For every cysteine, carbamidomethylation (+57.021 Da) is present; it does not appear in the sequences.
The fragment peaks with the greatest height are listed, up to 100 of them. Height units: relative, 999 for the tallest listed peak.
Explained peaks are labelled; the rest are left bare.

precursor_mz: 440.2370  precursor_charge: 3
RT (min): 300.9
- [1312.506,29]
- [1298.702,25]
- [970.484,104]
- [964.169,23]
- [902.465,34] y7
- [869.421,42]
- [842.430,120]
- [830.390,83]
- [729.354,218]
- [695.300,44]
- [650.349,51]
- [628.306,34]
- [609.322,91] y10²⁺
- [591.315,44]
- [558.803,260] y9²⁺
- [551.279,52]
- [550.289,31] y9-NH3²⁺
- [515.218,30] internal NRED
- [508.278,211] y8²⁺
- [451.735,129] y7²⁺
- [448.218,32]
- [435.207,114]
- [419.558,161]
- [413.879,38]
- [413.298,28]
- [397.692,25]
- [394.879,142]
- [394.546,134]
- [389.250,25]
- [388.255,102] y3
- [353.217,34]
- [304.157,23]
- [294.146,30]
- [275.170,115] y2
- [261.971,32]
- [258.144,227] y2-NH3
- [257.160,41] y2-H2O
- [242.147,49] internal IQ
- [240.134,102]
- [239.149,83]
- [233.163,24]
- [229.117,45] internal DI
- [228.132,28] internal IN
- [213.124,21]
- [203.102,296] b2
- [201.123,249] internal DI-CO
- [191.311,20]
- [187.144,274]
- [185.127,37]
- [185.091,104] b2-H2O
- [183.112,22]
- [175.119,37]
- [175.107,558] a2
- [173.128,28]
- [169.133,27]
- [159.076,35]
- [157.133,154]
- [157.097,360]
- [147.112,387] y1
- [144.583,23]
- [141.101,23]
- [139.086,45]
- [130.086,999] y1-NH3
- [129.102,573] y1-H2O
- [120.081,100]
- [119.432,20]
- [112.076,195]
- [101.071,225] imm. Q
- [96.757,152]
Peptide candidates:
1. TTTINREDIQK [99%]
Precursor error: +0.2 ppm
Explained intensity: 58%
Cleavages seen: 7 of 10
Source protein: Myosin motor domain-containing protein (TRIADDRAFT_51158, B3SCL6)
Neutral mass: 1317.689 Da

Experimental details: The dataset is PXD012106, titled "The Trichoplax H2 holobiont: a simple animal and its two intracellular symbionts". This one is from Trichoplax sp. H2. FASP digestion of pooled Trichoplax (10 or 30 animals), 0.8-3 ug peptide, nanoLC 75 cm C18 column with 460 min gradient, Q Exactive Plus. Conditions of this sample: material: whole animals. Cleavage enzyme: trypsin. Peptide fragmentation: HCD.